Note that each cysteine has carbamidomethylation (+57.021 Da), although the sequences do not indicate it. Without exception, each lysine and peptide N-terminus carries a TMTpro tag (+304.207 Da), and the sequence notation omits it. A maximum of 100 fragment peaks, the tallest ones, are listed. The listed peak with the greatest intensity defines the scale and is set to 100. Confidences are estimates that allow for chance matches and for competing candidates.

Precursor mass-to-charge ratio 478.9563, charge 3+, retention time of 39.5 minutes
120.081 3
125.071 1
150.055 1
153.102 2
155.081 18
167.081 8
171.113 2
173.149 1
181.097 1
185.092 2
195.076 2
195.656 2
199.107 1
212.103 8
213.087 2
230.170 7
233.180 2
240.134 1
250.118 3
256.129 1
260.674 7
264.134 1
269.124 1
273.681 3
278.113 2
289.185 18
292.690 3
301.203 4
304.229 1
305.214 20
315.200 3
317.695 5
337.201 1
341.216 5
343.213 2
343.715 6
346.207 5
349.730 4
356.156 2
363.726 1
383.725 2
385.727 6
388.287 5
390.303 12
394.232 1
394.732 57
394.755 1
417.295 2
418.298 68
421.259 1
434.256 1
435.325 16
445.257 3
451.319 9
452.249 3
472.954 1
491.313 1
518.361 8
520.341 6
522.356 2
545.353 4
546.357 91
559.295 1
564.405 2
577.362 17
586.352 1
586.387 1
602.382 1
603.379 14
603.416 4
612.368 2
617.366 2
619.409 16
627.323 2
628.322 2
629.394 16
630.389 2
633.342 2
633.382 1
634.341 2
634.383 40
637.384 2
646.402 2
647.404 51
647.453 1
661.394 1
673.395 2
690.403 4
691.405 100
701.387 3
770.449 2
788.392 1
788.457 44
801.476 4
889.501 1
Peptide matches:
1. LQTPGGGS(-h2o)K (confidence 0.90)
Intensity explained: 79%
Species: Homo sapiens
Fragment ions: y5 691.405, b2 546.357, b1 418.298, y6^2 394.732, b3 647.404, y6 788.457, y4 634.383, whole tag 305.214, y3^2 289.185, int(PG) 155.081, y3 577.362, b3-H2O 629.394, a3 619.409, a1 390.303, y1 451.319, a2 518.361, int(PGG) 212.103, y2^2 260.674, y2 520.341, y6-H2O^2 385.727, y4^2 317.695, y5^2 346.207, b5 801.476, y7^2 445.257, y5-H2O 673.395, y6-H2O 770.449, int(TP-CO) 171.113, int(TP) 199.107, y5-H2O^2 337.201, y7 889.501, int(TP-H2O) 181.097, int(PGGG) 269.124, int(TPG) 256.129, precursor-H2O^3 472.954

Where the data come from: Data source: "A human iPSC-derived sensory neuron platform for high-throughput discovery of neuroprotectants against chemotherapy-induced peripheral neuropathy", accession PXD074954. Sampled organism(s): Homo sapiens. Sample details: run type: fraction series; extract: Fe-NTA phosphopeptide enrichment; fraction: 7. The proteins had been digested by trypsin. The mass spectrometer used was Orbitrap Ascend, with HCD as the fragmentation method.